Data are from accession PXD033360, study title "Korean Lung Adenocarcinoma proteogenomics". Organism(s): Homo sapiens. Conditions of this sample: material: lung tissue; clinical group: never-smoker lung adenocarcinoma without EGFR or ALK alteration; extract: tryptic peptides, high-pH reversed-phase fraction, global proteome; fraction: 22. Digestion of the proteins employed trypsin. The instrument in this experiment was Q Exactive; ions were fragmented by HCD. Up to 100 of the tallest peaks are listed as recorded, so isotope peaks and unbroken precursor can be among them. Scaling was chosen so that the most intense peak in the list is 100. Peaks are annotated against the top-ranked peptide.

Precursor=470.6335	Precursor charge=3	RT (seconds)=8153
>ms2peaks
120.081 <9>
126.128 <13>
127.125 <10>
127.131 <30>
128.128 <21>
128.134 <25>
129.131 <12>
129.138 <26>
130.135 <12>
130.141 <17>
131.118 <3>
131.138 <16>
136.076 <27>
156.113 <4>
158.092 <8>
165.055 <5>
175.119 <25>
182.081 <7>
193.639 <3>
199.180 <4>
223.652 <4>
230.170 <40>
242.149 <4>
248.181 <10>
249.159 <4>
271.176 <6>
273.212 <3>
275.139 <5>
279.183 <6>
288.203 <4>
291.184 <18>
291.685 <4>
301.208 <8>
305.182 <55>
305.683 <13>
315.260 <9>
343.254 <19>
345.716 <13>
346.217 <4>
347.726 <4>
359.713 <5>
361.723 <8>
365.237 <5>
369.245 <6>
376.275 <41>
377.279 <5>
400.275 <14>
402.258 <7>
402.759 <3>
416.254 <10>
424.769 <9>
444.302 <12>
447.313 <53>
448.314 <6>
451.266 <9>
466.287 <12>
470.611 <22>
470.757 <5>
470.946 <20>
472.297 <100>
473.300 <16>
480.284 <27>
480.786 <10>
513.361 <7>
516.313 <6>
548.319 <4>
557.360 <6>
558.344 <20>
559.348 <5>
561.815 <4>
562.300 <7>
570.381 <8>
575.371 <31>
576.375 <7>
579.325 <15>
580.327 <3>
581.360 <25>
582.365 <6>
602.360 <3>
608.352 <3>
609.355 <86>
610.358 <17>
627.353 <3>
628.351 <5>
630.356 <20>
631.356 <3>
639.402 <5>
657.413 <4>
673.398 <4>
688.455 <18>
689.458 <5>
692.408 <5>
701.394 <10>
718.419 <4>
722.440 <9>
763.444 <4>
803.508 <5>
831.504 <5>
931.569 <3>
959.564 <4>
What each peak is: {"126.13": "reporter", "127.13": "reporter", "127.13": "reporter", "128.13": "reporter", "128.13": "reporter", "129.13": "reporter", "129.14": "reporter", "130.14": "reporter", "130.14": "reporter", "131.14": "reporter", "230.17": "whole tag", "242.15": "int. LQ", "305.18": "b3^2+", "305.68": "b3^2+ M+1", "315.26": "a1", "343.25": "b1", "361.72": "b4^2+", "376.28": "y1", "377.28": "y1 M+1", "444.30": "a2", "447.31": "y2", "448.31": "y2 M+1", "472.30": "b2", "473.30": "b2 M+1", "557.36": "y3-H2O", "558.34": "y3-NH3", "559.35": "y3-NH3 M+1", "575.37": "y3", "576.38": "y3 M+1", "581.36": "a3", "582.37": "a3 M+1", "609.36": "b3", "610.36": "b3 M+1", "688.46": "y4", "689.46": "y4 M+1", "722.44": "b4"}
Best hit: (tmt)-LEHLLQAK(tmt)
Match probability: 99%
Other candidates: nothing close
Monoisotopic mass: 1408.8808 Da | Precursor mass error: -1.5 ppm | Matched intensity: 62% | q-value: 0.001 | Species: Homo sapiens | Measured neutral mass: 1408.879 Da | Residues the ladder does not order: none
Probable second peptide in the scan: (tmt)-RFNALQYLR/3 at m/z 470.61, with y1 175.12, y2 288.20, y3 451.27, y4 579.33, y5 692.41, b4 718.42, y6 763.44, b5 831.50, b6 959.56